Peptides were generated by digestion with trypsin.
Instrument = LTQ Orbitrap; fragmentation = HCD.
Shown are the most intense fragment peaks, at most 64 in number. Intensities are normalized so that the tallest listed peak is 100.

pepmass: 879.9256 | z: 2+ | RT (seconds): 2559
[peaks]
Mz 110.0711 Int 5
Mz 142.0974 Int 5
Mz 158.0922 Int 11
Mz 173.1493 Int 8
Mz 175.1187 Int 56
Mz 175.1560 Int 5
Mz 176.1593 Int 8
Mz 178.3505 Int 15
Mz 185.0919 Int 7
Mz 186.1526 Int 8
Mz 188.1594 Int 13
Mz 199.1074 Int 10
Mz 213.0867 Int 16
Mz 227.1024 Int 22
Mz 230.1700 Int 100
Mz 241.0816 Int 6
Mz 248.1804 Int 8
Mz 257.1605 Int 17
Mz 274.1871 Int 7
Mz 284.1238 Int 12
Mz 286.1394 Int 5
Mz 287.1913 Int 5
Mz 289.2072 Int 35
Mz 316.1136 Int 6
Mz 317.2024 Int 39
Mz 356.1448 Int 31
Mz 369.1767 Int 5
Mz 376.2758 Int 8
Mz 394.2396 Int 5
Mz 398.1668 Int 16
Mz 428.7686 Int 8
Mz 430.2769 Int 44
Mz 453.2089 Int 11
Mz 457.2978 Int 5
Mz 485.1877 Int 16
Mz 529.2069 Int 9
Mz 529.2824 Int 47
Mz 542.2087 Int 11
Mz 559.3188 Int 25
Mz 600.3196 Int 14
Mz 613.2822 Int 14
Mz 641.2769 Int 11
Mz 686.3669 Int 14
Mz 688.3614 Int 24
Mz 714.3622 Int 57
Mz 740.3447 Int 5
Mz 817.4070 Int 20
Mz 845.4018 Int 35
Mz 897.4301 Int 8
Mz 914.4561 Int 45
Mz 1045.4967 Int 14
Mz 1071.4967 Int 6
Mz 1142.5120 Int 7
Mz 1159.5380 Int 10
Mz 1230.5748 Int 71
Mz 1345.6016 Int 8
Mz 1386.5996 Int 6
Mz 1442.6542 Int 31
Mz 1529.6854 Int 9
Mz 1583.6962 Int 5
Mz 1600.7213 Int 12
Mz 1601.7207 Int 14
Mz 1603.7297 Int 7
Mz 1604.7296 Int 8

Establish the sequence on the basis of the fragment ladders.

The precursor at m/z 879.9256 with charge 2+ has a neutral mass of 1757.837 Da.

y ladder, read from the C-terminal end, beginning with water plus a proton (19.018):
y1 175.1187: +156.1009 = R
y2 274.1871: +99.0684 = V
y? 430.2769: +156.0898 = a gap that may be R, or G + V (this step gives no order)
y? 559.3188: +129.0419 = E
y? 688.3614: +129.0426 = E
y? 817.4070: +129.0456 = E
y? 914.4561: +97.0491 = P
y? 1045.4967: +131.0406 = M
y? 1159.5380: +114.0413 = N
y? 1230.5748: +71.0368 = A
y? 1345.6016: +115.0268 = D
y? 1442.6542: +97.0526 = P
From the end of the y ladder to the whole peptide (MH+): 316.19 = S with the terminal +229.16

Beginning at a proton (1.007), read the b ions from the N-terminus:
b1 317.2024: +316.1951 = S with the terminal +229.16
b3 529.2824: +212.0800 = a gap that may be D + P (this step gives no order)
b4 600.3196: +71.0372 = A
b5 714.3622: +114.0426 = N
b6 845.4018: +131.0396 = M
b8 1071.4967: +226.0949 = a gap that may be E + P (this step gives no order)
b? 1386.5996: +315.1029 = a gap that may be E + W (this step gives no order)
Last b -> MH+ - H2O (whole peptide): 354.23 = a stretch of undetermined residues

The complement of y 430.2769 lies 57.03 from b 1386.5996: G
The complement of y 274.1871 lies 99.06 from b 1386.5996: V

Spectrum assigned to [+229.1629]-SPDANMPEEEGVVR (calc. 1757.846 Da).

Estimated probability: 99%
Interpreted peaks: y1 (175.1187); y2 (274.1871); y4 (430.2769); y5 (559.3188); y6 (688.3614); y7 (817.4070); y8 (914.4561); y9 (1045.4967); y10 (1159.5380); y11 (1230.5748); y12 (1345.6016); y13 (1442.6542); b1 (317.2024); b3 (529.2824); b4 (600.3196); b5 (714.3622); b6 (845.4018); b8 (1071.4967); b11 (1386.5996); y1-NH3 (158.0922); y2-NH3 (257.1605); y8-NH3 (897.4301); y10-NH3 (1142.5120); a1 (289.2072); a5 (686.3669); int PD-CO (185.0919); int PE-CO (199.1074); int PD (213.0867); int PE (227.1024); int PDA (284.1238); int EGV (286.1394); int EEG (316.1136); int PEE (356.1448); int PDAN (398.1668); int PEEE (485.1877); int PDANM (529.2069); int PEEEG (542.2087); int PEEEGV (641.2769); cleaved tag (230.1700)